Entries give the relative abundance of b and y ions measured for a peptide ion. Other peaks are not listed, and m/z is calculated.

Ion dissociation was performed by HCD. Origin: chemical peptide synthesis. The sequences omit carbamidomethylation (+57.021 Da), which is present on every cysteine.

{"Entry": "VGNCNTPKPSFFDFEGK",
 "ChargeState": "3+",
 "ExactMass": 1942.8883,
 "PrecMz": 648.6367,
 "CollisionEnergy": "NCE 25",
 "mzs": [157.097, 204.134, 271.140, 480.245, 537.251, 595.272, 646.261, 649.824, 700.348, 742.341, 757.370, 837.385, 894.406, 922.917, 1073.494],
 "intensities": [160, 120, 80, 80, 200, 40, 80, 200, 120, 40, 160, 240, 360, 999, 160],
 "ion": ["b2", "y2", "b3", "y4", "y9(2+)", "y5", "b6", "y11(2+)", "y12(2+)", "y6", "y13(2+)", "y14(2+)", "y15(2+)", "y16(2+)", "y9"]}

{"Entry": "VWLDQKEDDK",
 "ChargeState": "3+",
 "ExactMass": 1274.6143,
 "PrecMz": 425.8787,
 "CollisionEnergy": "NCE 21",
 "mzs": [147.113, 262.140, 286.155, 377.167, 381.685, 399.239, 439.199, 495.741, 506.209, 507.748, 514.266, 588.780, 634.304, 762.363, 877.390],
 "intensities": [30, 190, 270, 10, 200, 20, 80, 999, 30, 40, 60, 849, 20, 20, 50],
 "ion": ["y1", "y2", "b2", "y3", "y6(2+)", "b3", "y7(2+)", "y8(2+)", "y4", "b8(2+)", "b4", "y9(2+)", "y5", "y6", "y7"]}

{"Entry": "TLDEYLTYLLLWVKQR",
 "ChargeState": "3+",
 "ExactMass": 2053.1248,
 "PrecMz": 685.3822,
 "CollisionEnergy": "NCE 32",
 "mzs": [175.119, 215.139, 216.140, 303.178, 330.166, 358.714, 415.256, 431.272, 459.209, 471.798, 528.340, 530.341, 609.872, 622.272, 660.395, 716.420, 716.937, 735.356, 798.469, 829.504, 862.990, 920.504, 942.588, 977.046, 999.467, 1055.672, 1218.736, 1319.783, 1432.867],
 "intensities": [190, 729, 60, 210, 320, 30, 70, 350, 90, 60, 110, 470, 140, 140, 370, 999, 350, 20, 290, 869, 160, 849, 809, 30, 20, 569, 390, 470, 120],
 "ion": ["y1", "b2", "y3(2+)", "y2", "b3", "y5(2+)", "y6(2+)", "y3", "b4", "y7(2+)", "y8(2+)", "y4", "y9(2+)", "b5", "y10(2+)", "y5", "y11(2+)", "b6", "y12(2+)", "y6", "y13(2+)", "y14(2+)", "y7", "y15(2+)", "b8", "y8", "y9", "y10", "y11"]}

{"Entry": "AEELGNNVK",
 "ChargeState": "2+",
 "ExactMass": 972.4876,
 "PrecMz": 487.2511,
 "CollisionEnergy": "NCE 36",
 "mzs": [147.113, 201.087, 246.181, 322.690, 330.130, 360.224, 474.267, 531.289, 644.373, 773.415, 902.458],
 "intensities": [118, 999, 105, 39, 171, 145, 118, 920, 486, 460, 39],
 "ion": ["y1", "b2", "y2", "y6(2+)", "b3", "y3", "y4", "y5", "y6", "y7", "y8"]}

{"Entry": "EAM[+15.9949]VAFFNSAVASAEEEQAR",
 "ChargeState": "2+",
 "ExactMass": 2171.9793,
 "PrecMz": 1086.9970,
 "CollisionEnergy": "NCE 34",
 "mzs": [175.119, 201.087, 246.156, 348.122, 374.215, 447.191, 503.257, 518.228, 632.300, 665.296, 761.342, 832.380, 919.412, 990.449, 1089.517, 1160.554, 1247.586, 1361.629, 1508.698, 1655.766, 1726.803, 1825.871],
 "intensities": [306, 118, 106, 811, 212, 141, 294, 212, 282, 106, 153, 259, 552, 999, 564, 341, 482, 752, 740, 505, 294, 35],
 "ion": ["y1", "b2", "y2", "b3", "y3", "b4", "y4", "b5", "y5", "b6", "y6", "y7", "y8", "y9", "y10", "y11", "y12", "y13", "y14", "y15", "y16", "y17"]}

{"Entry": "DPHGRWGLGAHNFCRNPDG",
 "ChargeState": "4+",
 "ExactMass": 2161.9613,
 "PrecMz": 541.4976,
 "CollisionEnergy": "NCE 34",
 "mzs": [191.066, 213.087, 288.119, 350.146, 395.528, 402.162, 433.185, 433.543, 472.214, 524.260, 558.263, 558.736, 587.943, 592.789, 605.281, 622.765, 625.957, 650.968, 718.294, 865.362, 979.405, 1047.512],
 "intensities": [50, 330, 539, 140, 300, 60, 60, 80, 50, 280, 320, 180, 500, 190, 659, 50, 400, 999, 919, 699, 440, 80],
 "ion": ["y2", "b2", "y3", "b3", "b11(3+)", "y4", "y7(2+)", "b12(3+)", "y13(3+)", "b10(2+)", "y5", "y9(2+)", "b15(3+)", "b11(2+)", "y16(3+)", "y11(2+)", "b16(3+)", "y17(3+)", "y6", "y7", "y8", "b10"]}

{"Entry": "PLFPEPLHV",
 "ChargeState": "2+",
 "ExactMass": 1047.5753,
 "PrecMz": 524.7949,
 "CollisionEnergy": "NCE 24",
 "mzs": [211.144, 255.145, 346.192, 358.213, 419.727, 455.265, 465.282, 466.255, 584.308, 594.325, 691.377, 794.445, 838.446, 951.530],
 "intensities": [999, 110, 60, 649, 290, 10, 170, 200, 40, 20, 809, 50, 490, 60],
 "ion": ["b2", "y2", "y6(2+)", "b3", "y7(2+)", "b4", "y4", "b8(2+)", "b5", "y5", "y6", "b7", "y7", "y8"]}

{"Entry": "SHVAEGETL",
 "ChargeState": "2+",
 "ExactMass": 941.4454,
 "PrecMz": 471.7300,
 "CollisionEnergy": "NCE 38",
 "mzs": [132.102, 225.098, 233.150, 324.167, 395.204, 524.246, 581.268, 710.310],
 "intensities": [360, 999, 250, 659, 200, 110, 130, 90],
 "ion": ["y1", "b2", "y2", "b3", "b4", "b5", "b6", "b7"]}

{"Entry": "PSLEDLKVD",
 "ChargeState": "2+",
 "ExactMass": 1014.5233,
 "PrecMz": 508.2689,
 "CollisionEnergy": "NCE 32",
 "mzs": [185.092, 233.113, 298.176, 361.208, 427.219, 441.750, 474.292, 542.246, 589.319, 655.330, 718.362, 783.425, 831.446, 918.478],
 "intensities": [999, 430, 170, 819, 320, 430, 410, 929, 230, 490, 350, 310, 549, 899],
 "ion": ["b2", "y2", "b3", "y3", "b4", "b8(2+)", "y4", "b5", "y5", "b6", "y6", "b7", "y7", "y8"]}